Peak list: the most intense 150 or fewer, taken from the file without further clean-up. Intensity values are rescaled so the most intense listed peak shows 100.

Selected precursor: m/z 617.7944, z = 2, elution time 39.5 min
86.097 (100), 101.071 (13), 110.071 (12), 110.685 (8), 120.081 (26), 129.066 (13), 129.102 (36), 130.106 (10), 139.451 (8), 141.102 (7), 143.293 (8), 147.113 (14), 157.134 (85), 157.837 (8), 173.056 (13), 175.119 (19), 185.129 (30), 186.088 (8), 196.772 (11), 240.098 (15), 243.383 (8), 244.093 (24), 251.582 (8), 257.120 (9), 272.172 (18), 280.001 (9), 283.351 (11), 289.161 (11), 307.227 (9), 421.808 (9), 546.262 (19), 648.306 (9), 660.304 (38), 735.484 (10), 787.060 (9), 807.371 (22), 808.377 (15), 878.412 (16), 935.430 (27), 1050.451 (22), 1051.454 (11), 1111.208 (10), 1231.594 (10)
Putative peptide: ALDGAFNQENR [99%]
Mods: none
Formula: C51H79N17O19
Monoisotopic mass: 1233.5738 Da
Precursor error: +0.4 ppm
Bond coverage: 8 of 10
Observed mass: 1233.574 Da
Residues whose order the peaks leave open: A1-L2, Q8-E9
Marked peaks: {"175.119": "y1", "289.161": "y2", "546.262": "y4", "660.304": "y5", "807.371": "y6", "878.412": "y7", "935.430": "y8", "1050.451": "y9", "185.129": "b2", "157.134": "a2", "129.066": "GA internal", "173.056": "DG internal", "244.093": "EN internal", "86.097": "immonium L/I", "101.071": "immonium Q", "120.081": "immonium F", "808.377": "y6 M+1", "1051.454": "y9 M+1"}

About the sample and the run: The sample derives from Dicentrarchus labrax. Digested with trypsin. Acquisition instrument: Q Exactive.